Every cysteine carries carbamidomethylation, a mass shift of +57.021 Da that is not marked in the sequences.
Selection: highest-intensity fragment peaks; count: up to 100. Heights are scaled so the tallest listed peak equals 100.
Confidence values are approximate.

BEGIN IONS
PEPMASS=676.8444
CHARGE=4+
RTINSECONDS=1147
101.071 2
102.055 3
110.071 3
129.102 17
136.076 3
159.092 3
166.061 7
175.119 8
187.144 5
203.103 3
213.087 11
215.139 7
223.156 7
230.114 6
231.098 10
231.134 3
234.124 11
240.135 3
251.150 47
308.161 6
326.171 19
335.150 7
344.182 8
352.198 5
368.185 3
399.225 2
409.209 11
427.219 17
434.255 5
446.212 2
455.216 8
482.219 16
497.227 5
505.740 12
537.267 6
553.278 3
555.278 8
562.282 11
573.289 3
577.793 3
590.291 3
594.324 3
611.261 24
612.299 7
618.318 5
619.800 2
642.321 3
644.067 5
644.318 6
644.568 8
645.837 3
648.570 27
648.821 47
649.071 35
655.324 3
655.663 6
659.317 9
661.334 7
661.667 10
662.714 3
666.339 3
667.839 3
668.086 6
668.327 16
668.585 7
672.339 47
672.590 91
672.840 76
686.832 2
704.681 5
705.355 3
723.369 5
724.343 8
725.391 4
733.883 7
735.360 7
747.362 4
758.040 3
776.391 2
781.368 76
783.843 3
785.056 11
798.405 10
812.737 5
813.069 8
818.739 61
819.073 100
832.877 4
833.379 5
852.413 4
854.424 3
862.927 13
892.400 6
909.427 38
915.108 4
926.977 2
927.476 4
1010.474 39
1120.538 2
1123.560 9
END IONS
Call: LHTLEEEKEELAQYQKWDKMR (almost certain)
Modifications: none | Molecular formula: C119H186N32O38S | Precursor mass error: +5.9 ppm | Matched intensity: 57% | Cleavages seen: 14 of 20 | Order not shown by the fragments: L11-Q13, Y14-K16, W17-D18, K19-M20
Ions assigned: y1 = 175.12, y3 = 434.26, y5 = 735.36, y5++ = 368.19, y8++ = 577.79, y11++ = 733.88, y12++ = 798.41, y13++ = 862.93, y14++ = 926.98, y14+++ = 618.32, y15+++ = 661.33, y17++ = 1120.54, y17+++ = 747.36, y18+++ = 785.06, y19+++ = 818.74, y20++++ = 648.57, b2 = 251.15, b3 = 352.20, b5 = 594.32, b6 = 723.37, b7 = 852.41, b9++ = 555.28, b10++ = 619.80, b6-H2O = 705.36, a2 = 223.16, parent-H2O++++ = 672.34, parent-NH3++++ = 672.59, int(TLE-H2O) = 326.17, int(TLE) = 344.18, imm. Q = 101.07, imm. E = 102.06, imm. H = 110.07, imm. Y = 136.08, imm. W = 159.09, y20++++ iso1 = 648.82, y20++++ iso2 = 649.07, y15+++ iso1 = 661.67, parent-NH3++++ iso1 = 672.84, y19+++ iso1 = 819.07, y14++ iso1 = 927.48

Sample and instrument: Species: Homo sapiens. Recorded for this sample: clinical group: histologically normal; time: fetal; material: ovary; extract: basic reversed-phase peptide fractionation; method: basic reversed-phase fractionation, LTQ Orbitrap Velos; fraction: 06. Protease used: trypsin. Fragmentation: HCD.